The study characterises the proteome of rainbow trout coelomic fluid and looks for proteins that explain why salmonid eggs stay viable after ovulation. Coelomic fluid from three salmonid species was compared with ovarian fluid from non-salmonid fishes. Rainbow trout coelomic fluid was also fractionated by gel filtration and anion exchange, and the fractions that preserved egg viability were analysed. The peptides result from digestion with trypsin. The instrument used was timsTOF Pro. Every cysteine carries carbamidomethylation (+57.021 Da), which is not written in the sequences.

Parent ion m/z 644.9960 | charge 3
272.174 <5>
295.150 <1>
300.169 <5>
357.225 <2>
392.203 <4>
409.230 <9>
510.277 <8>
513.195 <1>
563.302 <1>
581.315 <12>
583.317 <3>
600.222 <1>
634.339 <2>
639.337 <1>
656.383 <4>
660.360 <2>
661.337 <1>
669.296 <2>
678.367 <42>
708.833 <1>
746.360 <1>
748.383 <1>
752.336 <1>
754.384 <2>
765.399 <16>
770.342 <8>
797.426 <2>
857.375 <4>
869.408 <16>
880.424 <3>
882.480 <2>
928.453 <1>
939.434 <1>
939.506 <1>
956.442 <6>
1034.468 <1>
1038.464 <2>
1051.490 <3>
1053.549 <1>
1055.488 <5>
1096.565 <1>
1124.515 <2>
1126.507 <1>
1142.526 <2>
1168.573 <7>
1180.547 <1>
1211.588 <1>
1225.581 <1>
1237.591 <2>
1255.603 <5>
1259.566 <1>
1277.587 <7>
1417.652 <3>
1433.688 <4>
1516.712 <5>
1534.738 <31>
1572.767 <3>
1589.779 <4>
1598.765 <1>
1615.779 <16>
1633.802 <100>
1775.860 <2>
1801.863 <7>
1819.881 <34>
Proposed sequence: LWVTRPEGNDSPATPHR (0.99)
Modified residues: none
Elemental formula: C84H129N27O26
Calculated monoisotopic mass: 1931.9602 Da
Precursor error: +3.1 ppm
Cleavages seen: 13 of 16
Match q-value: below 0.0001
Observed mass: 1931.966 Da
Ions assigned: y(3) 409.23; y(4) 510.28; y(5) 581.32; y(6) 678.37; y(7) 765.40; y(8) 880.42; y(10) 1051.49; y(12) 1277.59; y(13) 1433.69; y(14) 1534.74; y(15) 1633.80; y(16) 1819.88; b(2) 300.17; b(5) 656.38; b(7) 882.48; b(8) 939.51; b(9) 1053.55; b(10) 1168.57; b(11) 1255.60; y(2)-NH3 295.15; y(3)-NH3 392.20; y(5)-H2O 563.30; y(6)-H2O 660.36; y(6)-NH3 661.34; y(10)-NH3 1034.47; y(12)-H2O 1259.57; y(13)-NH3²⁺ 708.83; y(14)-H2O 1516.71; y(15)-H2O 1615.78; y(16)-H2O 1801.86; b(11)-H2O 1237.59; a(2) 272.17; VTR internal 357.23; PEGND internal 513.20; PEGNDS internal 600.22